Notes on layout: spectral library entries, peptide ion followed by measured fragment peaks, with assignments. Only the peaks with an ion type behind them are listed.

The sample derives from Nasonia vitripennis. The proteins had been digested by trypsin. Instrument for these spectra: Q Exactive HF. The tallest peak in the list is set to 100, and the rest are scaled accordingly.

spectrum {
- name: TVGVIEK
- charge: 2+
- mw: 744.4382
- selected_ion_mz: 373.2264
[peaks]
- m/z:72.081 | h:13.4 | ion:imm. V
- m/z:74.061 | h:7.0 | ion:a1
- m/z:84.045 | h:4.3 | ion:imm. E-18
- m/z:84.081 | h:18.3 | ion:imm. K-17
- m/z:86.097 | h:100.0 | ion:imm. L/I
- m/z:101.108 | h:1.0 | ion:imm. K
- m/z:102.055 | h:4.1 | ion:imm. E
- m/z:129.102 | h:44.9 | ion:y1-18
- m/z:130.086 | h:20.4 | ion:y1-17
- m/z:147.113 | h:81.3 | ion:y1
- m/z:157.097 | h:1.3 | ion:int(VG)
- m/z:173.128 | h:27.4 | ion:a2
- m/z:185.165 | h:38.7 | ion:int(VI-28)
- m/z:201.123 | h:4.5 | ion:b2
- m/z:213.160 | h:7.1 | ion:int(VI)
- m/z:215.139 | h:3.8 | ion:int(IE-28)
- m/z:240.133 | h:1.1 | ion:b3-18
- m/z:243.134 | h:2.4 | ion:int(IE)
- m/z:258.145 | h:4.3 | ion:b3
- m/z:270.181 | h:1.5 | ion:int(GVI)
- m/z:276.156 | h:3.6 | ion:y2
- m/z:389.241 | h:3.0 | ion:y3
- m/z:545.329 | h:9.0 | ion:y5
}
Match confidence: good, 90%

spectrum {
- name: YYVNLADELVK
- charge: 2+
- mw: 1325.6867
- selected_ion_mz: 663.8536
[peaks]
- m/z:102.055 | h:12.0 | ion:imm. E
- m/z:129.102 | h:65.7 | ion:y1-18
- m/z:130.086 | h:18.1 | ion:y1-17
- m/z:136.075 | h:100.0 | ion:imm. Y
- m/z:147.113 | h:29.5 | ion:y1
- m/z:246.183 | h:9.1 | ion:y2
- m/z:299.139 | h:49.5 | ion:a2
- m/z:327.133 | h:19.2 | ion:b2
- m/z:674.371 | h:5.4 | ion:y6
- m/z:787.447 | h:4.8 | ion:y7
- m/z:901.496 | h:14.8 | ion:y8
- m/z:1000.564 | h:24.3 | ion:y9
}
Match confidence: firm, 99%

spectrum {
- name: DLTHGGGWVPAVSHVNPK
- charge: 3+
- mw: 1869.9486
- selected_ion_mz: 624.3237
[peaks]
- m/z:129.102 | h:24.0 | ion:y1-18
- m/z:130.086 | h:5.3 | ion:y1-17
- m/z:141.102 | h:11.7 | ion:int(PA-28)
- m/z:143.118 | h:7.9 | ion:int(AV-28)
- m/z:147.112 | h:9.3 | ion:y1
- m/z:159.091 | h:13.1 | ion:imm. W
- m/z:169.097 | h:23.3 | ion:int(PA)
- m/z:171.112 | h:5.1 | ion:int(AV)
- m/z:187.107 | h:8.3 | ion:int(VS)
- m/z:201.123 | h:11.5 | ion:a2
- m/z:226.154 | h:5.1 | ion:y2-18
- m/z:244.165 | h:27.0 | ion:y2
- m/z:258.161 | h:11.4 | ion:int(WV-28)
- m/z:268.165 | h:8.2 | ion:int(VPA)
- m/z:286.154 | h:6.7 | ion:int(WV)
- m/z:324.163 | h:6.2 | ion:int(VSH)
- m/z:341.186 | h:6.2 | ion:y6(2+)
- m/z:358.207 | h:13.4 | ion:y3
- m/z:390.720 | h:7.4 | ion:y7(2+)
- m/z:412.687 | h:7.6 | ion:b8(2+)
- m/z:438.209 | h:6.8 | ion:int(SHVN)
- m/z:457.274 | h:6.2 | ion:y4
- m/z:467.222 | h:8.3 | ion:b4
- m/z:474.766 | h:63.1 | ion:y9(2+)
- m/z:492.253 | h:9.4 | ion:int(PAVSH)
- m/z:581.262 | h:5.3 | ion:b6
- m/z:591.324 | h:13.6 | ion:int(PAVSHV)
- m/z:594.332 | h:9.0 | ion:y5
- m/z:638.289 | h:25.2 | ion:b7
- m/z:681.368 | h:34.4 | ion:y6
- m/z:780.438 | h:28.4 | ion:y7
- m/z:796.370 | h:32.0 | ion:a8
- m/z:806.354 | h:5.1 | ion:b8-18
- m/z:814.399 | h:2.9 | ion:b16(2+)
- m/z:824.366 | h:69.9 | ion:b8
- m/z:851.471 | h:24.3 | ion:y8
- m/z:895.435 | h:9.1 | ion:a9
- m/z:923.434 | h:47.7 | ion:b9
- m/z:931.499 | h:5.1 | ion:y9-17
- m/z:948.525 | h:100.0 | ion:y9
- m/z:1091.525 | h:4.7 | ion:b11
}
Match confidence: firm, 99%